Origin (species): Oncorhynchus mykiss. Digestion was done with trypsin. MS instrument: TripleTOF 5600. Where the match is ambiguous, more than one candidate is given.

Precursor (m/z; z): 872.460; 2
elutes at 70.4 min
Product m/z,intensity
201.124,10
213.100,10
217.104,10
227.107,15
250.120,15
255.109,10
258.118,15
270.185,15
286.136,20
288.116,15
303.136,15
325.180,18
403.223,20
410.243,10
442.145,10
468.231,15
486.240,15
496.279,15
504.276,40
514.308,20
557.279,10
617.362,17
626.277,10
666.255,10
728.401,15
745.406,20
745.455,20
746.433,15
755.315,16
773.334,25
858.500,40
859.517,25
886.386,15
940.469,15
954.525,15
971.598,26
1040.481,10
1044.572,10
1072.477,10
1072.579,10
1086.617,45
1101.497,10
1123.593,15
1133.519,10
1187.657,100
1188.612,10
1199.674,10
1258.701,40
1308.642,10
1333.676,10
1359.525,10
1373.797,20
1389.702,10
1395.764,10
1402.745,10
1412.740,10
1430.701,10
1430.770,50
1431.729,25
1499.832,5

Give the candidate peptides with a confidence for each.
AELGDATDIIQITVER
Chance of being right: 0.99

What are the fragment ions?
internal TV 201.12, y3 403.22, y4 504.28, y5 617.36, y6-NH3 728.40, y6 745.41, b8-H2O 755.32, b8 773.33, y7 858.50, y8 971.60, y9 1086.62, y10 1187.66, y11 1258.70, y13-H2O 1412.74, y13 1430.77

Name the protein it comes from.
Villin-1 (GSONMT00075138001, A0A060VSP0), residues 737 to 752; the same sequence is also encoded elsewhere (other genes: 1).

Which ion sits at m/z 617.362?
The peak at m/z 617.362 comes from y5, that is, the last 5 residues (ITVER), charge 1+.

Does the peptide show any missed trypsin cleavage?
No, none.

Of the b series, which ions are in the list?
b8.